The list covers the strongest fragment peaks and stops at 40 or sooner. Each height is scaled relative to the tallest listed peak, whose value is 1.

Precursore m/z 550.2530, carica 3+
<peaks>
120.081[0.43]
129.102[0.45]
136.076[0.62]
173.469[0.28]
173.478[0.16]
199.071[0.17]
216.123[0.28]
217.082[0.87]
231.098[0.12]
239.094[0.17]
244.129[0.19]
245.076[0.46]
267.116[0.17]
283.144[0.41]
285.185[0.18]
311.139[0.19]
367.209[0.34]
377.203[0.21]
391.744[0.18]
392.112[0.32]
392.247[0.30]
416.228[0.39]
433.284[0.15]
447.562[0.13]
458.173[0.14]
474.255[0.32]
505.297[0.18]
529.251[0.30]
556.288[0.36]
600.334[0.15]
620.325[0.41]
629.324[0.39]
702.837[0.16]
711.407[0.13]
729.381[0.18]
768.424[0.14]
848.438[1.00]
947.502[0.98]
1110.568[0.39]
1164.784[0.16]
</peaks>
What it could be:
  DEM(+15.99)FYVDLDKKET, probability 0.99
PTMs: oxidation on M3
Elemental formula: C72H109N15O27S
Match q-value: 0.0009
From protein: HLA class II histocompatibility antigen, DP alpha 1 chain (HLA-DPA1, P20036)
Organism: Homo sapiens
Assigned peaks: [(120.081, "imm(F)"), (136.076, "imm(Y)"), (217.082, "a2"), (231.098, "y2-H2O"), (244.129, "int. DK"), (245.076, "b2"), (283.144, "int. FY-CO"), (311.139, "int. FY"), (367.209, "y6(2+)"), (377.203, "y3"), (392.112, "b3"), (458.173, "int. M(+15.99)FY"), (474.255, "y8(2+)"), (505.297, "y4"), (620.325, "y5"), (629.324, "y10(2+)"), (702.837, "y11(2+)"), (848.438, "y7"), (947.502, "y8"), (1110.568, "y9")]

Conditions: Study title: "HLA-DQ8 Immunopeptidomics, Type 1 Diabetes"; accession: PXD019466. Biological source: Homo sapiens. Sample conditions: material: B lymphoblastoid cells (EBV-transformed), HLA-DQ8 immunopurified peptides; extract: anti-HLA-DQ immunoaffinity, acid elution. Data were acquired on peptides that had not been treated with a protease. Mass spectrometer: Orbitrap Fusion.